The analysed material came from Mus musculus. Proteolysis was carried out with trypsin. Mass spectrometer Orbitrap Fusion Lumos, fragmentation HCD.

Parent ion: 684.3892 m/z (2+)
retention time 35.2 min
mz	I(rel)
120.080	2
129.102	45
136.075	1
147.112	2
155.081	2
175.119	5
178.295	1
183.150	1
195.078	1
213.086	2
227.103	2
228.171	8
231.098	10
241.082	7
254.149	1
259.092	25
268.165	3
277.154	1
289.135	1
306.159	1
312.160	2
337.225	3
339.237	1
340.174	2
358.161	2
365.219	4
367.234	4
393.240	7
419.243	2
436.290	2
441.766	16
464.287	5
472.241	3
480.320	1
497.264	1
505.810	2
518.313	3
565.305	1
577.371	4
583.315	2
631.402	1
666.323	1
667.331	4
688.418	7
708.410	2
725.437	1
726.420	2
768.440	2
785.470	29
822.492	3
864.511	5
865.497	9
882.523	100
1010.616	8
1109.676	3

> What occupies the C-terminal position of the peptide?
R = arginine.

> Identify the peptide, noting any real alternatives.
EEVKPPGIVIMR
Probability: 99%
Alternative assignments: none found

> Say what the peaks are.
882.52 = y8, 785.47 = y7, 259.09 = b2, 441.77 = y8^2, 231.10 = a2, 865.50 = y8-NH3, 1010.62 = y9, 228.17 = internal-VK, 688.42 = y6, 393.24 = y7^2, 241.08 = b2-H2O, 175.12 = y1, 464.29 = internal-PPGIV, 365.22 = internal-PPGI, 577.37 = internal-PPGIVI, 367.23 = internal-PGIV, 268.17 = internal-PGI, 1109.68 = y10, 518.31 = y4, 155.08 = internal-PG, 419.24 = y3, 583.32 = b5, 505.81 = y9^2, 358.16 = b3, 768.44 = y7-NH3, 480.32 = internal-PGIVI, 289.14 = y2-NH3, 306.16 = y2, 631.40 = y5, 565.31 = b5-H2O

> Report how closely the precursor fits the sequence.
Calc. m/z 684.3894, error -0.3 ppm.

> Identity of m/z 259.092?
The ion b2 gives the peak at m/z 259.092; it corresponds to the first 2 residues (EE), charge 1+.

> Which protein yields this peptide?
Phytanoyl-CoA dioxygenase, peroxisomal (Phyh, O35386), residues 91 to 102.

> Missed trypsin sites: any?
Missed sites: 0.